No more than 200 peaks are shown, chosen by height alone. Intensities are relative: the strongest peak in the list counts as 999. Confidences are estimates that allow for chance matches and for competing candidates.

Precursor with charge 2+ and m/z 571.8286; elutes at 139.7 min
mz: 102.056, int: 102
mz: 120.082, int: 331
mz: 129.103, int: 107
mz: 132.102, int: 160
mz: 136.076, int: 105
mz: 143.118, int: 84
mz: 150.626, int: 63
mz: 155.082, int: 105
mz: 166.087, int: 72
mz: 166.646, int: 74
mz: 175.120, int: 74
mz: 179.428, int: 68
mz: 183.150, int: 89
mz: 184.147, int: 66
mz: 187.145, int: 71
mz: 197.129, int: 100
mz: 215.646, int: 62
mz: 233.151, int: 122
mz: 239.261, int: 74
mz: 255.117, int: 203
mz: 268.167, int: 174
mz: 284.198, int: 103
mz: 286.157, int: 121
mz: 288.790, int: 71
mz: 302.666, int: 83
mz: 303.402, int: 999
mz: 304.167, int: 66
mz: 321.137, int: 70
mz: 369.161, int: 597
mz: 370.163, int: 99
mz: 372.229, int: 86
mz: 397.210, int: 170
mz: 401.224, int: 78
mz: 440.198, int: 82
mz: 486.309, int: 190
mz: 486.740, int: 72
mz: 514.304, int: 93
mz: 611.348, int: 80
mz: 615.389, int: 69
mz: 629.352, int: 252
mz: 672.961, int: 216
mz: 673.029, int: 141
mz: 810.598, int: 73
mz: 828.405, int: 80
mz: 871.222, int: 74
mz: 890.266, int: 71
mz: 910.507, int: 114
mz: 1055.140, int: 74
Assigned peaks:
m/z 102.06: imm. E
m/z 120.08: imm. F
m/z 129.10: a1
m/z 132.10: y1
m/z 233.15: y2
m/z 268.17: int. LPG
m/z 286.16: b2-H2O
m/z 304.17: b2
m/z 397.21: int. PGLE
m/z 401.22: b3
m/z 486.31: a4
m/z 514.30: b4
m/z 629.35: y6
m/z 910.51: b8
Matches: {"[Formyl]-KFPLPGLETL": 0.75}

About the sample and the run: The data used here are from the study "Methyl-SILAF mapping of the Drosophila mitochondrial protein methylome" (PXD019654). The sample was sourced from Drosophila melanogaster. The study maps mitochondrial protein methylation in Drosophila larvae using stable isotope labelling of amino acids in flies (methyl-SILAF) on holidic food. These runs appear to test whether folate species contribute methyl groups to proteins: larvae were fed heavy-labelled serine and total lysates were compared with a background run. The protease here was trypsin. MS/MS fragmentation: HCD.